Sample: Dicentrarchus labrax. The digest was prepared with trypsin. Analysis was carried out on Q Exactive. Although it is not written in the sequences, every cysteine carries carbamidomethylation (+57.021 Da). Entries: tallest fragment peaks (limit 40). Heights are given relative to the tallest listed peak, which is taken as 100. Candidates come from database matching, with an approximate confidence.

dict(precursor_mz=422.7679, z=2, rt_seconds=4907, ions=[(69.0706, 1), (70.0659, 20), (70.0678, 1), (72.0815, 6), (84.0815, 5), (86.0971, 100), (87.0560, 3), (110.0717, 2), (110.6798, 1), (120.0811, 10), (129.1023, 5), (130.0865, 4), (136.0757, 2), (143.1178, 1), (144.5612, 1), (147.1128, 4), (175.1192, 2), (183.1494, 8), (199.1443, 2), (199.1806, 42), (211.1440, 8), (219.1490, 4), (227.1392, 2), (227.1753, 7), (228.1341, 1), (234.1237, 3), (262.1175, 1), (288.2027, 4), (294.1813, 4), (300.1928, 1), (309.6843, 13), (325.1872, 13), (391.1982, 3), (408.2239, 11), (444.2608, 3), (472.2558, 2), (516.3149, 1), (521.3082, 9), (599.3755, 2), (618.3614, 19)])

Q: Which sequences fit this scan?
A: LLPLNFK, probability 99%

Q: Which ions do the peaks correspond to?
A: imm. P at 70.0659, imm. K-NH3 at 84.0815, imm. L/I at 86.0971, imm. N at 87.0560, imm. F at 120.0811, y1-H2O at 129.1023, y1-NH3 at 130.0865, y1 at 147.1128, LP-CO internal at 183.1494, a2 at 199.1806, LP internal at 211.1440, b2 at 227.1753, LN internal at 228.1341, NF-CO internal at 234.1237, NF internal at 262.1175, y2 at 294.1813, y5 2+ at 309.6843, PLN internal at 325.1872, y3-NH3 at 391.1982, y3 at 408.2239, PLNF internal at 472.2558, y4 at 521.3082, y5 at 618.3614

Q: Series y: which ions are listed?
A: y1, y2, y3, y4 and y5.